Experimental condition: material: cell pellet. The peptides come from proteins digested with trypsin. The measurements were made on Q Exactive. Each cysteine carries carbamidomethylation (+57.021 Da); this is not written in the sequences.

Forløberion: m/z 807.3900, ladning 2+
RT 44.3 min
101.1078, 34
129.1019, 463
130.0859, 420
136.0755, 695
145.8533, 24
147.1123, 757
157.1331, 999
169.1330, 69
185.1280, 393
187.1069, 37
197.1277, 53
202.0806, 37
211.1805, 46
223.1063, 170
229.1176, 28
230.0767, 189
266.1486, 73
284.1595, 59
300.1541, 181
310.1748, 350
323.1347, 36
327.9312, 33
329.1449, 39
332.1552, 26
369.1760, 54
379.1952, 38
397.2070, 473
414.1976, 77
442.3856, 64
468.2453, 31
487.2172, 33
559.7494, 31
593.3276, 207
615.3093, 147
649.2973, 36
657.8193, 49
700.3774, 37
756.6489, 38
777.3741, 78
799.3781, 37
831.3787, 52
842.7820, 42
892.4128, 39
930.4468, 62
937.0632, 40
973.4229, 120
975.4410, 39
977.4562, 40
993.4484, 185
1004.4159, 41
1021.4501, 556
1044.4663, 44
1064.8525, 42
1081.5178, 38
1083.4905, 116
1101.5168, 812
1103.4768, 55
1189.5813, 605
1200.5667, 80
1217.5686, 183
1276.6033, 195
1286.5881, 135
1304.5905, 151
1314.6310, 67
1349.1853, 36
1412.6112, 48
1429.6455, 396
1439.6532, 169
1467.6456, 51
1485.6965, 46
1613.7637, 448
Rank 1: AIDNVGNVSEPVSYK with a sodium ion in place of a proton (+21.982 Da); the site is not settled
Probability correct: 90%
Source protein: Cadherin domain-containing protein (HMPREF9195_00103, A0AA87THL0)
Ions assigned:
147.1123,y(1)
310.1748,y(2)
397.2070,y(3)
593.3276,y(5)
831.3787,y(7)
930.4468,y(8)
1101.5168,y(10)
1200.5667,y(11)
1314.6310,y(12)
657.8193,y(12)²⁺
1429.6455,y(13)
185.1280,b(2)
300.1541,b(3)
414.1976,b(4)
1021.4501,b(10)
1217.5686,b(12)
1304.5905,b(13)
1467.6456,b(14)
129.1019,y(1)-H2O
130.0859,y(1)-NH3
379.1952,y(3)-H2O
1083.4905,y(10)-H2O
649.2973,y(12)-NH3²⁺
1412.6112,y(13)-NH3
1004.4159,b(10)-NH3
1286.5881,b(13)-H2O
157.1331,a(2)
1189.5813,a(12)
1276.6033,a(13)
1613.7637,p
169.1330,int. PV-CO
187.1069,int. VS
197.1277,int. PV
202.0806,int. DN-CO
229.1176,int. ID
230.0767,int. DN
266.1486,int. PVS-H2O
284.1595,int. PVS
329.1449,int. DNV
101.1078,K immonium
136.0755,Y immonium